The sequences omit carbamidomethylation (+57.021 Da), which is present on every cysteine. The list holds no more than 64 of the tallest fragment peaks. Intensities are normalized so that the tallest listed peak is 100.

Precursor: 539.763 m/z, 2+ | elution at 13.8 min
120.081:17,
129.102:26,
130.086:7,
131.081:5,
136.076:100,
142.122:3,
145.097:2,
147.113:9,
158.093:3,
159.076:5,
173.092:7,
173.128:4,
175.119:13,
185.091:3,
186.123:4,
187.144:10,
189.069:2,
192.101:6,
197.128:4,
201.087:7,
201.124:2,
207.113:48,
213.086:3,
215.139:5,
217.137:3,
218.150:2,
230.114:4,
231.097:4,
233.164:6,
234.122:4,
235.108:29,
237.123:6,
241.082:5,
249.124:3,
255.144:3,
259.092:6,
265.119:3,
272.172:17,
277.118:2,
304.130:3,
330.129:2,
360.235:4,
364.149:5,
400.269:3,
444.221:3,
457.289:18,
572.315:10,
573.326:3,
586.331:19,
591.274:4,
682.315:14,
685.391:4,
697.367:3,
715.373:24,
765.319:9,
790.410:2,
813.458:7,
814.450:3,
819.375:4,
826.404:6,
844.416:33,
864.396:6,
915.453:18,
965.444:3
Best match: YAEEEGKPR
Confidence: secure, 99%
Modifications: none; Calculated monoisotopic mass: 1077.5091 Da; Share of listed intensity explained: 63%; Backbone bonds with an ion: 8 of 8; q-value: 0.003; Measured neutral mass: 1077.511 Da; Cleavage: one end was not made by the enzyme
Peak assignments: {"175.12": "y1", "272.17": "y2", "400.27": "y3", "457.29": "y4", "586.33": "y5", "715.37": "y6", "844.42": "y7", "915.45": "y8", "235.11": "b2", "364.15": "b3", "158.09": "y1-17", "255.14": "y2-17", "697.37": "y6-18", "826.40": "y7-18", "207.11": "a2", "173.09": "internal AE-28", "186.12": "internal GK", "201.09": "internal AE", "231.10": "internal EE-28", "241.08": "internal EE-18", "259.09": "internal EE", "330.13": "internal AEE", "136.08": "Imm-Y"}

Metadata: Peptides were generated by digestion with trypsin. MS instrument: Q Exactive HF | fragmentation: HCD.